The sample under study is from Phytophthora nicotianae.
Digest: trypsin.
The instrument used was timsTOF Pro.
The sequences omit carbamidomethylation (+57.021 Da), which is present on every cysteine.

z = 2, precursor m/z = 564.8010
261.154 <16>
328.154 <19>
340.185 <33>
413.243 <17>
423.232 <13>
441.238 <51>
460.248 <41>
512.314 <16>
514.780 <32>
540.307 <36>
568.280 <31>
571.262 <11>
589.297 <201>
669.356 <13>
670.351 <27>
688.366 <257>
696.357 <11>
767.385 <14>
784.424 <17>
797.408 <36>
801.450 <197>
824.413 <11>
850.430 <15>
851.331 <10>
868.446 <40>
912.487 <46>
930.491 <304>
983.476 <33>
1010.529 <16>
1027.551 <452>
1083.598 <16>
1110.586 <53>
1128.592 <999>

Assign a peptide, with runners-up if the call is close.
* TPELVEQANK 99%

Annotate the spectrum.
261.15 [y2+] | 328.15 [b3+] | 413.24 [a4+] | 423.23 [b4-H2O+] | 441.24 [b4+] | 460.25 [y4+] | 512.31 [a5+] | 540.31 [b5+] | 589.30 [y5+] | 669.36 [b6+] | 670.35 [y6-H2O+] | 688.37 [y6+] | 696.36 [int. PELVEQ] | 784.42 [y7-NH3+] | 797.41 [b7+] | 801.45 [y7+] | 850.43 [b8-H2O+] | 868.45 [b8+] | 912.49 [y8-H2O+] | 930.49 [y8+] | 1010.53 [y9-NH3+] | 1027.55 [y9+] | 1128.59 [precursor+]

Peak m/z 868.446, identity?
The ion at m/z 868.446 is b8+, corresponding to the first 8 residues (TPELVEQA), charge 1+.

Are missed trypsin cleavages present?
There are none.

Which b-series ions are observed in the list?
b3, b4, b5, b6, b7 and b8.

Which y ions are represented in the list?
y2, y4, y5, y6, y7, y8 and y9.